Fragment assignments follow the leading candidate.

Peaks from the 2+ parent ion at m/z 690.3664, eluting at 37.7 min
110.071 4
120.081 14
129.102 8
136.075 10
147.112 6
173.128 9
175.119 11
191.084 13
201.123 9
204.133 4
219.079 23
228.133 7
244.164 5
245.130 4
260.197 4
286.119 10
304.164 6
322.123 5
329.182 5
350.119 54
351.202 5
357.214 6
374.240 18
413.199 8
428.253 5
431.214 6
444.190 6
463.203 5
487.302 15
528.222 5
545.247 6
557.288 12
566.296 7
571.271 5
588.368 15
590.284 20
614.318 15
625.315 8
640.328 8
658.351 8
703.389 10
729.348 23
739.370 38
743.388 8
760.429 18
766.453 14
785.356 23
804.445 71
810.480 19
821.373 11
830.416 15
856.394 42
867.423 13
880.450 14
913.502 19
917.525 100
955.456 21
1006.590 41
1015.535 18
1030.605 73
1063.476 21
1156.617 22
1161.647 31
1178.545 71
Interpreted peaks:
147.112 y1 +K
260.197 y2 +I
374.240 y3 +N
588.368 y5 +TI
703.389 y6 +D
804.445 y7 +T
917.525 y8 +L
1030.605 y9 +L
1161.647 y10 +M
219.079 b2 +M[+15.9949]A
350.119 b3 +M
463.203 b4 +L
129.102 y1-H2O
357.214 y3-NH3
286.119 b3-CH4SO
191.084 a2
322.123 a3
329.182 int. TIN
431.214 int. LTDT
Sequence: M[+15.9949]AMLLTDTINIK
Match confidence: 99%
Modified residues: oxidation on M1
Formula: C59H106N14O19S2
Calculated monoisotopic mass: 1378.7200 Da
Backbone bonds with an ion: 9 of 11
Measured neutral mass: 1378.718 Da

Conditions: Source organism: Polytomella sp. SAG 198.80. Conditions of this sample: strain: SAG 198.80; material: cells; medium: HBP medium with butyrate (1 gC/L); time: exponential growth phase. For digestion, trypsin was used. Instrument = Q Exactive HF.